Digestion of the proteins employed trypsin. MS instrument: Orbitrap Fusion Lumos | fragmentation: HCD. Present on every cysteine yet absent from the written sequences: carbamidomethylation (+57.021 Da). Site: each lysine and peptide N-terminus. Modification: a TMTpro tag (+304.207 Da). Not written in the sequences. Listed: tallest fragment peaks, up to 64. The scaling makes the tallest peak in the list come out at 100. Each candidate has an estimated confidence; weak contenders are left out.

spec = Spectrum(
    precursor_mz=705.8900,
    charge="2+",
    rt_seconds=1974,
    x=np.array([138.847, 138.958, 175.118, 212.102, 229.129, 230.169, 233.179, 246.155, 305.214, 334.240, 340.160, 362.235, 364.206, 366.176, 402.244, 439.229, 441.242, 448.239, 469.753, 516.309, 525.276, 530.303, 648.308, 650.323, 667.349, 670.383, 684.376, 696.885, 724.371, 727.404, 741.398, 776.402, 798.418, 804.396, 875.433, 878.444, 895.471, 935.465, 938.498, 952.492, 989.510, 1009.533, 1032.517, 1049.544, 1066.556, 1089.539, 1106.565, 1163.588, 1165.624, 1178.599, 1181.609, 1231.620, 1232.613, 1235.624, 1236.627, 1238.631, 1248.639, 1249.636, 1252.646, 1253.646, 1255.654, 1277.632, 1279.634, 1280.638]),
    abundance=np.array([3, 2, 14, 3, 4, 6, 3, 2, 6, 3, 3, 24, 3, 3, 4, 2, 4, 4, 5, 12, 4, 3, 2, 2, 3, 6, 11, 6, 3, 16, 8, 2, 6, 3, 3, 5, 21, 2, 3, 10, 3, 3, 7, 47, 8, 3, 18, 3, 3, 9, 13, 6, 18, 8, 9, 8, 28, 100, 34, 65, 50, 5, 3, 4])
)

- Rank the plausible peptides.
  * GPGPGGPGGAGVAR: 0.99

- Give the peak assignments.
  - y13, 1049.544
- b1, 362.235
- y11, 895.471
- b6, 727.404
- y1, 175.118
- b3, 516.309
- y8, 684.376
- y12, 952.492
- y9, 741.398
- b11, 1066.556
- y13-NH3, 1032.517
- y10, 798.418
- tag ion, 305.214
- parent-H2O++, 696.885
- b5, 670.383
- y11-NH3, 878.444
- y2-NH3, 229.129
- y13++, 525.276
- y11++, 448.239
- y4, 402.244
- internal-PGPGG, 366.176
- b9, 938.498
- b10, 1009.533
- internal-GPG, 212.102
- y6, 530.303
- a1, 334.240
- internal-PGGAG, 340.160
- b12, 1165.624
- y8-NH3, 667.349
- y9-NH3, 724.371
- internal-PGGAGV, 439.229
- y2, 246.155
- y12-NH3, 935.465

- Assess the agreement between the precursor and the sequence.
  The mass error is -3.2 ppm, as the calculated m/z is 705.8923.

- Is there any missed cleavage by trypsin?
  None present.

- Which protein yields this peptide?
  Neurogranin (NRGN, Q92686), residues 55 to 68.